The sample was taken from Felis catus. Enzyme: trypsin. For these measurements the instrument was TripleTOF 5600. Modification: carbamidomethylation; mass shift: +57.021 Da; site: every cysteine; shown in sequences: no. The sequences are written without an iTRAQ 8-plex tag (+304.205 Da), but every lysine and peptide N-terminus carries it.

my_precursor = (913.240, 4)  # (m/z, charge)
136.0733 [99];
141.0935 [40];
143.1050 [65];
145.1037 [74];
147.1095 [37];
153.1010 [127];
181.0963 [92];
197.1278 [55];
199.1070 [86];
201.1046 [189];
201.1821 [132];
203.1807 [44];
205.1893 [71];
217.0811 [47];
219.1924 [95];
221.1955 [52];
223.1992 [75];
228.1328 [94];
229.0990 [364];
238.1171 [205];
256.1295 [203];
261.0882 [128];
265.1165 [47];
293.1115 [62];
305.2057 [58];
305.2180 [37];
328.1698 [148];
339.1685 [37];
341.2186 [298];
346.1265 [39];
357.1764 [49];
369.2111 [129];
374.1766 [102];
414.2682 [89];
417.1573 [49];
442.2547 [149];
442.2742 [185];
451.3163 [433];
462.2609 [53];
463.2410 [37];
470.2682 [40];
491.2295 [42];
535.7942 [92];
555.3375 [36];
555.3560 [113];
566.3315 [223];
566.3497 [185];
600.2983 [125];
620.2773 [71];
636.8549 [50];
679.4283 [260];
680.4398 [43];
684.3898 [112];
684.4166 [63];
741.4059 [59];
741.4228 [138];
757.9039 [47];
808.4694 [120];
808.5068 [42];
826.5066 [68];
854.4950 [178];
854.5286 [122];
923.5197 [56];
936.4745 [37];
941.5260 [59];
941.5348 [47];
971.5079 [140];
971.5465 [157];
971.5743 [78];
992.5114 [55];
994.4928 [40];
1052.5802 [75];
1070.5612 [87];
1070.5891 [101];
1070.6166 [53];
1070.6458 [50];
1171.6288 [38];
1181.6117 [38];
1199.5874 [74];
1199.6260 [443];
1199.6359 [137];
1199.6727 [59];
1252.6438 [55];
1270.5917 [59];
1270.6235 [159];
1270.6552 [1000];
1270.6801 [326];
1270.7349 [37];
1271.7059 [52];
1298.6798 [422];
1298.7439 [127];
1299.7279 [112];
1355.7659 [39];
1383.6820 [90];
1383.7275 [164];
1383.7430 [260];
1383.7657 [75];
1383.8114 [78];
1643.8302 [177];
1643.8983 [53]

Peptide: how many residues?
27 residues.

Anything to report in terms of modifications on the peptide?
Negative.

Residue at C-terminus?
Lysine (K).

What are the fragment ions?
451.3163 y(1) +K
566.3497 y(2) +D
679.4283 y(3) +L
808.4694 y(4) +E
971.5465 y(5) +Y
1070.6166 y(6) +V
1298.6798 y(8) +PM
442.2742 b(1) +H
555.3560 b(2) +L
684.3898 b(3) +E
741.4228 b(4) +G
854.4950 b(5) +L
941.5348 b(6) +S
1070.5891 b(7) +E
535.7942 b(7)^2+
1199.6260 b(8) +E
1270.6552 b(9) +A
1383.7430 b(10) +I
757.9039 b(11)^2+ +M
1643.8302 b(12) +E
992.5114 b(15)^2+ +LNL
923.5197 b(6)-H2O
462.2609 b(6)-H2O^2+
1052.5802 b(7)-H2O
1181.6117 b(8)-H2O
1252.6438 b(9)-H2O
826.5066 a(5)
1171.6288 a(8)
181.0963 internal PT-H2O
199.1070 internal PT
201.1046 internal PM-CO
217.0811 internal SE
228.1328 internal LN
229.0990 internal PM
238.1171 internal PTG-H2O
256.1295 internal PTG
261.0882 internal ME
265.1165 internal YE-CO
293.1115 internal YE
328.1698 internal PMV
339.1685 internal ELN-H2O
341.2186 internal LNL
346.1265 internal SEE
357.1764 internal ELN
369.2111 internal LPTG
374.1766 internal IME
491.2295 internal PMVY
620.2773 internal PMVYE
136.0733 imm Y

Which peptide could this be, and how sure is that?
1. HLEGLSEEAIMELNLPTGIPMVYELDK | 99%

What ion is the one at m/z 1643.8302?
m/z 1643.8302 is identified as b(12), representing the first 12 residues (HLEGLSEEAIME), charge 1+.

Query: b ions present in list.
b1, b2, b3, b4, b5, b6, b7, b8, b9, b10, b11, b12 and b15.

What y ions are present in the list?
y1, y2, y3, y4, y5, y6 and y8.

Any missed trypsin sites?
Zero missed sites.